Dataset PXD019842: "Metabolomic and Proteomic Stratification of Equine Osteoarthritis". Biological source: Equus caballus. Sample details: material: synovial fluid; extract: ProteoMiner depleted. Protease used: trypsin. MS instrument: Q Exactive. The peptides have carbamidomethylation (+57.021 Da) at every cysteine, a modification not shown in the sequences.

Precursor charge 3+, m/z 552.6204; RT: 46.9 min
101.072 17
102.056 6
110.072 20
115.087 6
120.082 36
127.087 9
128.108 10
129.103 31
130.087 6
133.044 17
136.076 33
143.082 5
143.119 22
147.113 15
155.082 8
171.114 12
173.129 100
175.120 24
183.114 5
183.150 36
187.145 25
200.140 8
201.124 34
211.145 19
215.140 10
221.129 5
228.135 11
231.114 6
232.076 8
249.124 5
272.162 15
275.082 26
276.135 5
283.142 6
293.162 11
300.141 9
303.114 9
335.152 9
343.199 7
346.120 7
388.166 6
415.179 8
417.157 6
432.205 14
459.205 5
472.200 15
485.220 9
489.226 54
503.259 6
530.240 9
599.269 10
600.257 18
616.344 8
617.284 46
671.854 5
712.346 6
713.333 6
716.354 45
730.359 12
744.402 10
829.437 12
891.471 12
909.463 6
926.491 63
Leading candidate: TVAACNLPIVQGPCR
Posterior probability: 99%
Next best: none
Modifications: only the fixed ones; Elemental formula: C69H118N22O21S2; Theoretical neutral mass: 1654.8283 Da; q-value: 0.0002; Precursor neutral mass: 1654.839 Da
Matched peaks: 175.120 -> y1, 335.152 -> y2, 432.205 -> y3, 489.226 -> y4, 617.284 -> y5, 716.354 -> y6, 829.437 -> y7, 926.491 -> y8, 201.124 -> b2, 272.162 -> b3, 343.199 -> b4, 730.359 -> b7, 415.179 -> y3-NH3, 472.200 -> y4-NH3, 600.257 -> y5-NH3, 909.463 -> y8-NH3, 183.114 -> b2-H2O, 485.220 -> b5-H2O, 599.269 -> b6-H2O, 712.346 -> b7-H2O, 713.333 -> b7-NH3, 173.129 -> a2, 115.087 -> internal AA-CO, 127.087 -> internal GP-CO, 143.082 -> internal AA, 143.119 -> internal VA-CO, 155.082 -> internal GP, 171.114 -> internal VA, 183.150 -> internal LP-CO, 200.140 -> internal NL-CO, 211.145 -> internal LP, 228.135 -> internal NL, 232.076 -> internal AC, 275.082 -> internal CN, 283.142 -> internal QGP, 303.114 -> internal AAC, 346.120 -> internal ACN, 388.166 -> internal CNL, 417.157 -> internal AACN, 459.205 -> internal ACNL, 101.072 -> imm Q, 133.044 -> imm C(cam)
Likely interfering peptide: TLFQIQAER/2 at m/z 553.31, with 215.140 -> b2, 503.259 -> y4, 616.344 -> y5, 744.402 -> y6, 891.471 -> y7